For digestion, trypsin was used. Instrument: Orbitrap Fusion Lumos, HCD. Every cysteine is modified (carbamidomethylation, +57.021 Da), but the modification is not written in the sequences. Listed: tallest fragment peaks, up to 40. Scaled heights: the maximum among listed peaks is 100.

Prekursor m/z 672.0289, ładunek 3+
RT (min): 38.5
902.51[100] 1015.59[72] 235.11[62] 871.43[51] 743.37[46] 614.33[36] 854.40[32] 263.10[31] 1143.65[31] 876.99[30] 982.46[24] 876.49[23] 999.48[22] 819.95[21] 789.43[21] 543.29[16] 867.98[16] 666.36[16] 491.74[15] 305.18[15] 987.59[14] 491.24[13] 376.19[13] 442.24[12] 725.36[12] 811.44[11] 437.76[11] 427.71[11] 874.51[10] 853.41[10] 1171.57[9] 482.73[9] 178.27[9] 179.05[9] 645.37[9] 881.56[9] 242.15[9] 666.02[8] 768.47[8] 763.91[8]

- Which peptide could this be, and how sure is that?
  DFLLRSGLLQQEATHTGK
Posterior probability: 99%

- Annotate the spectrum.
    902.51 b_8
  1015.59 b_9
  235.11 a_2
  871.43 y_8
  743.37 y_7
  614.33 y_6
  854.40 y_8-NH3
  263.10 b_2
  1143.65 b_10
  876.99 y_16(2+) M+1
  982.46 y_9-NH3
  876.49 y_16(2+)
  999.48 y_9
  819.95 y_15(2+)
  789.43 b_7
  543.29 y_5
  867.98 y_16-NH3(2+)
  666.36 precursor-NH3(3+)
  491.74 y_9-NH3(2+)
  305.18 y_3
  987.59 a_9
  491.24 y_9-H2O(2+)
  376.19 b_3
  442.24 y_4
  725.36 y_7-H2O
  811.44 y_15-NH3(2+)
  427.71 y_8-NH3(2+)
  853.41 y_8-H2O
  645.37 b_5
  242.15 internal LQ
  666.02 precursor-H2O(3+)

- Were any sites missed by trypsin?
  1 altogether: after R5.

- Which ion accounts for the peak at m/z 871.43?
  m/z 871.43 is due to y_8, that is, the last 8 residues (QEATHTGK), charge 1+.